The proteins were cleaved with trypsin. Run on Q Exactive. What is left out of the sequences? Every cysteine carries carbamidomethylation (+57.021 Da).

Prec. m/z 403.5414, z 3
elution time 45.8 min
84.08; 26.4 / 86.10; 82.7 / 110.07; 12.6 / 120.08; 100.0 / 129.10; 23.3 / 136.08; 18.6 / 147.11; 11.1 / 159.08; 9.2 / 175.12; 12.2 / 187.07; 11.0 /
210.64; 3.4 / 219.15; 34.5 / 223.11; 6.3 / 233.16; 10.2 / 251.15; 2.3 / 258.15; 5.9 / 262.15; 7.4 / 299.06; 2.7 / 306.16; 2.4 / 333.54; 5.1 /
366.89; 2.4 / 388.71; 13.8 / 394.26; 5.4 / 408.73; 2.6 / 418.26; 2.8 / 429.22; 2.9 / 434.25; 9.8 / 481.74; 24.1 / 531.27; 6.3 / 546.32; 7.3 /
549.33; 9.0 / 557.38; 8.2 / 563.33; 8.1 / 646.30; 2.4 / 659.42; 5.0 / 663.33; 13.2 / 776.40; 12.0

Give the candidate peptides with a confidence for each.
FVGELNDKMR (prob. 0.99)

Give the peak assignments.
y_1 175.12; y_2 306.16; y_3 434.25; y_5 663.33; y_6 776.40; y_6²⁺ 388.71; y_8²⁺ 481.74; y_9²⁺ 531.27; y_5-NH3 646.30; a_2 219.15; int(GE-CO) 159.08; int(GE) 187.07; imm. K-NH3 84.08; imm. L/I 86.10; imm. F 120.08